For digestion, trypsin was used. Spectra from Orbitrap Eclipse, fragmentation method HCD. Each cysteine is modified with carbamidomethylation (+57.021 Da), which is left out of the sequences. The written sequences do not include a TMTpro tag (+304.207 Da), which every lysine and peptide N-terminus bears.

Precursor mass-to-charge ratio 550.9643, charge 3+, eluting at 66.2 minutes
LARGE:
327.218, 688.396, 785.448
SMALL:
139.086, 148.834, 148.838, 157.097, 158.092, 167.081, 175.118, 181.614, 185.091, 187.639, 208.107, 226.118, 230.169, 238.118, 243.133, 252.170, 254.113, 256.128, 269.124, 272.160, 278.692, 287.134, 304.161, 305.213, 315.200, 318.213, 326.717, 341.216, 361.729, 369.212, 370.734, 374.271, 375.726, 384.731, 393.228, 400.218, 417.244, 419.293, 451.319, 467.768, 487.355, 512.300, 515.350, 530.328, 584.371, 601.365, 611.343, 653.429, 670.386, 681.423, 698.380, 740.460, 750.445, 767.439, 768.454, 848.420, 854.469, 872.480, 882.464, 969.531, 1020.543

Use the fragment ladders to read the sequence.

Precursor (3+) at m/z 550.9643: neutral mass 1649.871 Da.

Reading the y ions from the C-terminus, with water plus a proton (19.018) as the start:
y1 175.118: +156.100 = R
y2 304.161: +129.043 = E
y3 417.244: +113.083 = L/I
y4 530.328: +113.084 = L/I
y5 601.365: +71.037 = A
y6 688.396: +87.031 = S
y7 785.448: +97.052 = P
y8 872.480: +87.032 = S
y9 969.531: +97.051 = P
Subtracting the last y ion from MH+: 681.35 = a gap that this step does not resolve

Together the steps give [681.35 Da]PSPSALLER, with each open stretch written as its mass. Leu and Ile weigh the same, so both are written L.

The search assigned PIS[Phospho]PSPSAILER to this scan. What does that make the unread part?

681.35 Da is [TMTpro]-PIS[Phospho], whose residues add up to 681.342.
The peptide's calculated mass is 1649.871 Da.

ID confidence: 0.99
Identified fragments: {"157.097": "internal PS-CO", "158.092": "y1-NH3+", "167.081": "internal PS-H2O", "175.118": "y1+", "185.091": "internal PS", "238.118": "internal PSA-H2O", "243.133": "internal LE", "256.128": "internal PSA", "272.160": "internal SAI", "287.134": "y2-NH3+", "304.161": "y2+", "305.213": "intact tag", "369.212": "internal PSAI", "374.271": "a1+", "393.228": "y7++", "400.218": "y3-NH3+", "417.244": "y3+", "487.355": "a2+", "515.350": "b2+", "530.328": "y4+", "584.371": "b3-H3PO4+", "601.365": "y5+", "670.386": "y6-H2O+", "681.423": "b4-H3PO4+", "688.396": "y6+", "767.439": "y7-H2O+", "768.454": "b5-H3PO4+", "785.448": "y7+", "848.420": "b5-H2O+", "854.469": "y8-H2O+", "872.480": "y8+", "969.531": "y9+"}